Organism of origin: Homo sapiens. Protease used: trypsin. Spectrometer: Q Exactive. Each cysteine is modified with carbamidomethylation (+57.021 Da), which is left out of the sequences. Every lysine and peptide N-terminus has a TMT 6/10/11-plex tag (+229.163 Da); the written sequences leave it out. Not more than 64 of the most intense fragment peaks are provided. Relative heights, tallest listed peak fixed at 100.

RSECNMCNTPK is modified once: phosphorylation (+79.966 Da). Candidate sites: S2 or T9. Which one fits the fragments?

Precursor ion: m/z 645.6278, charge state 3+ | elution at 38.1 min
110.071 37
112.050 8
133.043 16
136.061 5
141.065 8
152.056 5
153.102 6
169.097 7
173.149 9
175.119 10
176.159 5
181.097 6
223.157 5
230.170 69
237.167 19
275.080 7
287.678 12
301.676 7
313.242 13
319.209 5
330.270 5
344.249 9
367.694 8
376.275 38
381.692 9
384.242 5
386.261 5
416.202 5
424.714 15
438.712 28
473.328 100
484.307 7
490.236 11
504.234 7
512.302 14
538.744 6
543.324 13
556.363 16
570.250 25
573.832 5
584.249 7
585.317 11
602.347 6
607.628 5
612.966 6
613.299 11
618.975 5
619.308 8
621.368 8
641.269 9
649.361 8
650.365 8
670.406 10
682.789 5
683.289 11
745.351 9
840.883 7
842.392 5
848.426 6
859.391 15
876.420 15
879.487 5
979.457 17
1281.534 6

b5(2+) at 438.712, b8(2+) at 641.269 and b5 at 876.420 can be matched with the modification on T9, but not with it on S2. site: T9 | peptide: RSECNMCNT(+79.97)PK.

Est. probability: 0.99
Peak identities: Imm-C(cam) 133.043, intact tag 230.170, y2(2+) 237.167, CN internal 275.080, b3(2+) 301.676, y1 376.275, b4(2+) 381.692, b5(2+) 438.712, y2 473.328, b6(2+) 504.234, y3-98 556.363, b7(2+) 584.249, b3-17 585.317, b3 602.347, precursor-98(3+) 612.966, precursor-98(3+)+i 613.299, b8(2+) 641.269, y4-98 670.406, b9-98(2+) 682.789, b4-17 745.351, a5 848.426, b5-17 859.391, b5 876.420, b8 1281.534